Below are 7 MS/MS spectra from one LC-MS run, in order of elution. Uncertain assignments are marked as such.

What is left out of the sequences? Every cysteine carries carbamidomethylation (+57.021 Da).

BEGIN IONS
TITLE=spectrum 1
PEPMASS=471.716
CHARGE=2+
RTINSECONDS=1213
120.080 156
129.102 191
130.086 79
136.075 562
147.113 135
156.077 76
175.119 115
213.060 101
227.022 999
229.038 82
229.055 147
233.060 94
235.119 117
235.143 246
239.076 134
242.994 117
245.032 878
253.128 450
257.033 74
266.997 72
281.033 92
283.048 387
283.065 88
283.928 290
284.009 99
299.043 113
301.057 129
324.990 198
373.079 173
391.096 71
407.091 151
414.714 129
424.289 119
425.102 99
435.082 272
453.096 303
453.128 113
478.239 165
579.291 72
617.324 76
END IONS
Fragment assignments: {"y1 +H": 156.077, "y2 +P": 253.128, "y4 +PQ": 478.239, "y2-H2O": 235.119, "a2": 235.143, "imm(Y)": 136.075}
Putative IDs:
- VYSDPQPH (prob. 0.55)

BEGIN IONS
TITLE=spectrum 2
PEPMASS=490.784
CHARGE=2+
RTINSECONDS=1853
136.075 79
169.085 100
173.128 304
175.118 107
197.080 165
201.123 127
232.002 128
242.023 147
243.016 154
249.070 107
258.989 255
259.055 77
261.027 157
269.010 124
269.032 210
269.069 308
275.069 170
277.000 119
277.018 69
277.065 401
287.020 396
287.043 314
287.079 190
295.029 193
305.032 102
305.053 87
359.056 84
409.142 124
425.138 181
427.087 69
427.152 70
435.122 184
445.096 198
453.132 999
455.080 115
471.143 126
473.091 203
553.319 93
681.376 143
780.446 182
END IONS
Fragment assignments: {"y1 +R": 175.118, "y4 +QLH": 553.319, "y5 +Q": 681.376, "y6 +V": 780.446, "b2 +SI": 201.123, "a2": 173.128}
Putative IDs:
- SIVQQLHR (prob. 0.75)

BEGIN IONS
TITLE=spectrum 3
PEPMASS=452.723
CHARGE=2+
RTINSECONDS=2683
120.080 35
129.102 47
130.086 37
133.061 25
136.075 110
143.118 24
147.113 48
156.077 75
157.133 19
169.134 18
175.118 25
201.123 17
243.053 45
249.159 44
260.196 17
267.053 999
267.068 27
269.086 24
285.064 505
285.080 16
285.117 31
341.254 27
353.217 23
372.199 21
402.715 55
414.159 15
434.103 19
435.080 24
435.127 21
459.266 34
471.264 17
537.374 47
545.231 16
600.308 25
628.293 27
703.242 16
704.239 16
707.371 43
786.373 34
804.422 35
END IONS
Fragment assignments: {"y1 +H": 156.077, "y2 +E": 285.117, "y3 +E": 414.159, "y5 +TL": 628.293, "a2": 249.159, "imm(Y)": 136.075}
Putative IDs:
- LYTLEEH (prob. 0.50)

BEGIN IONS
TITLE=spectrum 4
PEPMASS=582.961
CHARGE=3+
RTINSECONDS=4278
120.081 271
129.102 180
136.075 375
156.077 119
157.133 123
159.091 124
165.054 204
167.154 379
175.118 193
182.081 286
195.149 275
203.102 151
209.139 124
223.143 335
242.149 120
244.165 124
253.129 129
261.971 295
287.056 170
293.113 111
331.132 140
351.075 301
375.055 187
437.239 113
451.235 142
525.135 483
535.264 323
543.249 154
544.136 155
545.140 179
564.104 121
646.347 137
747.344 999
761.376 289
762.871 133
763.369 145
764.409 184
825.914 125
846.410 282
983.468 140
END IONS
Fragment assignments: nothing assigned
Putative IDs: unknown

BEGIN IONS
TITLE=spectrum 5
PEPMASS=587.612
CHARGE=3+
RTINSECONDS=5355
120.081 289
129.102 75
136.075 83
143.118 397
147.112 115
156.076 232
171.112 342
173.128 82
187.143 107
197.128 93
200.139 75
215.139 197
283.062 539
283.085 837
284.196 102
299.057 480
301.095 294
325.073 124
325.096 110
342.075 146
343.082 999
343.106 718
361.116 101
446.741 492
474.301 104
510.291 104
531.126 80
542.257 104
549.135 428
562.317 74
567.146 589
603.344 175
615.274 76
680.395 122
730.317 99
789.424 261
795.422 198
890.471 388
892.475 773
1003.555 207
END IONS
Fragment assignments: {"y1 +H": 156.076, "y5": 542.257, "y7 +GM": 730.317, "b2 +GL": 171.112, "a2": 143.118, "imm(F)": 120.081}
Putative IDs:
- GLQSIFQEQGMAESVH (prob. 0.55)

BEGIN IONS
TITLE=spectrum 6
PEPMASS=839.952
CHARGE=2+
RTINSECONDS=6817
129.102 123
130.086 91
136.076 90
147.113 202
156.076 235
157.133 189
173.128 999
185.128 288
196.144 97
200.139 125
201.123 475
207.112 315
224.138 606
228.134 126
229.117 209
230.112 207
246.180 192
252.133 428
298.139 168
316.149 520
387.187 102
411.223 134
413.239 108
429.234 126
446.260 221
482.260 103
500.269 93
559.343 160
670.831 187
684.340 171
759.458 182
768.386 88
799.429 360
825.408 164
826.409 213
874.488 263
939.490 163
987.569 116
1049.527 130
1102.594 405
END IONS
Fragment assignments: {"y1 +H": 156.076, "y7": 768.386, "y8 +G": 825.408, "b2 +AL": 185.128, "b4 +LD": 413.239, "b5 +S": 500.269, "y10-NH3": 1049.527, "b5-H2O": 482.260, "a2": 157.133}
Putative IDs:
- ALLDSLQLGPDSLTVH (prob. 0.90)

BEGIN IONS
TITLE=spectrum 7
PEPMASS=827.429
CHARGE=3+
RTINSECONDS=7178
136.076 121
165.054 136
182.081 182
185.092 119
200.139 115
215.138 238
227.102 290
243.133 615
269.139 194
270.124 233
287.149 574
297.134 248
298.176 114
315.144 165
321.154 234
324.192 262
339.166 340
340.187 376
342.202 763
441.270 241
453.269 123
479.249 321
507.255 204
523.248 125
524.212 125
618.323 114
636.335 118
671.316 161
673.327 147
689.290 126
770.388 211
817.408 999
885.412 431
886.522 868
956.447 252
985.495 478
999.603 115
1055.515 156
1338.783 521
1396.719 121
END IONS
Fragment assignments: {"y1 +Y": 182.081, "y4 +PSL": 479.249, "y8": 817.408, "y10 +PA": 985.495, "b2 +EL": 243.133, "b3 +V": 342.202, "b4 +V": 441.270, "b14": 1396.719, "b3-H2O": 324.192, "a2": 215.138, "PSL internal": 298.176, "PGPS internal": 339.166, "PAPGPS internal": 507.255, "PGPSPS internal": 523.248, "imm(Y)": 136.076}
Putative IDs:
- ELVVPVAGSCVVDAVPAPGPSPSLY (prob. 0.90)

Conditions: This one is from Homo sapiens. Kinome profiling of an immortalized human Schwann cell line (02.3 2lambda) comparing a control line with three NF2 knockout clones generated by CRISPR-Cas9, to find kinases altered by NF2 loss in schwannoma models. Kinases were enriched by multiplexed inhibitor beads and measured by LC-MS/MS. Experimental condition: strain: hTERT ipn02.3 2lambda Schwann cell line; material: cultured Schwann cells; genotype: NF2 knockout; clone: NF2 knockout clone 3; medium: DMEM with 10% fetal bovine serum; extract: multiplexed kinase inhibitor bead (MIB) enrichment. Digestion enzyme: trypsin. The measurements used Q Exactive HF as the mass spectrometer and HCD for fragmentation.